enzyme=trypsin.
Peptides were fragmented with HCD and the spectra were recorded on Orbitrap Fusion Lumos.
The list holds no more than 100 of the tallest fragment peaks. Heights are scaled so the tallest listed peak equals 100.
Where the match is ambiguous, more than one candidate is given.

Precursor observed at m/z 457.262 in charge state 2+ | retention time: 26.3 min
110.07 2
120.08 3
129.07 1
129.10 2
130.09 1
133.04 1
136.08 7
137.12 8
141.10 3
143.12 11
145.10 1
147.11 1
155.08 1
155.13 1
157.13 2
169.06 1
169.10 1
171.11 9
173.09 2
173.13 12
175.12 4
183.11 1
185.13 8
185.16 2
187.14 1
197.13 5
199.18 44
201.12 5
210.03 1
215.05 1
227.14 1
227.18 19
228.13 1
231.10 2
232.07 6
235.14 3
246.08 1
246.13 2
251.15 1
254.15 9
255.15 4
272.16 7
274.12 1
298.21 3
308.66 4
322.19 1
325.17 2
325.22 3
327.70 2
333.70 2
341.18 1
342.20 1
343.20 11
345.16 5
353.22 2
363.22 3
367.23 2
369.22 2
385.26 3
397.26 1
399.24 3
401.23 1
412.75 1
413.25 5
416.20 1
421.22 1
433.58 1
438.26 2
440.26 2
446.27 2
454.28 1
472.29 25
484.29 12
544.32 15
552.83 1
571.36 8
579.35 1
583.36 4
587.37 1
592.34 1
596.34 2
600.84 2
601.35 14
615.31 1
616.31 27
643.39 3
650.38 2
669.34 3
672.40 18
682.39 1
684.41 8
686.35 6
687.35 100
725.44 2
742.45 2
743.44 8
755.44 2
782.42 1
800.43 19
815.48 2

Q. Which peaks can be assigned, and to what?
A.
- 133.04: imm C(cam)
- 143.12: internal GI-CO
- 145.10: internal AT-CO
- 155.08: internal AT-H2O
- 171.11: internal GI
- 173.09: internal AT
- 185.13: y1
- 199.18: a2
- 227.18: b2
- 246.13: internal IC[Carbamidomethyl]-CO
- 274.12: internal IC[Carbamidomethyl]
- 298.21: b3
- 308.66: y5²⁺
- 343.20: internal LATG
- 345.16: y2
- 616.31: y5
- 669.34: y6-H2O
- 687.35: y6
- 782.42: y7-H2O
- 800.43: y7

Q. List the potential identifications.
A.
#1 ILATGIC[Carbamidomethyl]R[Label:13C(6)15N(4)] | fairly high